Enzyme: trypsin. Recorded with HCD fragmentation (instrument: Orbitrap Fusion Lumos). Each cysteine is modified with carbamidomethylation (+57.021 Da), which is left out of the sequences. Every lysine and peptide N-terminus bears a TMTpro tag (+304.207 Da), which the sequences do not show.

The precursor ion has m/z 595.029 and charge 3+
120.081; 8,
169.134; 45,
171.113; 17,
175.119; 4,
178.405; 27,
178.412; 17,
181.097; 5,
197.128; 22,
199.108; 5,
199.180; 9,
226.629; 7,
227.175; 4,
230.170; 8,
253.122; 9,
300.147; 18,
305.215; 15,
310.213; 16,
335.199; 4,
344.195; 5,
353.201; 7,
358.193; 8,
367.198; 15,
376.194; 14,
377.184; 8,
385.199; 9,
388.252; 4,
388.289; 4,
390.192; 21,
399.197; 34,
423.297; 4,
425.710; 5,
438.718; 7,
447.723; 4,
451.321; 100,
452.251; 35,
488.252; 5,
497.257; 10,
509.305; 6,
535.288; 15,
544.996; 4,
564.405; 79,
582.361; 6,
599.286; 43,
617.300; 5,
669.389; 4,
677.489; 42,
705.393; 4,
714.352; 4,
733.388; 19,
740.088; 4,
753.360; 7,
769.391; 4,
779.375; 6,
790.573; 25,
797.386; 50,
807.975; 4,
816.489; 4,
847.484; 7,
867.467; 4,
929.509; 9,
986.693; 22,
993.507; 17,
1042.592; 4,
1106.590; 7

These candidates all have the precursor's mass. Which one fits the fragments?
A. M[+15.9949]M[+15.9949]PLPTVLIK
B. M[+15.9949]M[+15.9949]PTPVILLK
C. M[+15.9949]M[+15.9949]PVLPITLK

Best fit: B
Compare the matched b and y ions: 6 for A, 10 for B and 4 for C.

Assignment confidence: 0.99
Fragment ions:
451.321 → y1
564.405 → y2
677.489 → y3
790.573 → y4
986.693 → y6
452.251 → b1
599.286 → b2
797.386 → b4
993.507 → b6
1106.590 → b7
535.288 → b2-CH4SO
733.388 → b4-CH4SO
779.375 → b4-H2O
929.509 → b6-CH4SO
1042.592 → b7-CH4SO
769.391 → a4
169.134 → int PV-CO
171.113 → int PT-CO
181.097 → int PT-H2O
197.128 → int PV
199.108 → int PT
199.180 → int IL-CO
227.175 → int IL
310.213 → int PVI
423.297 → int PVIL
305.215 → cleaved tag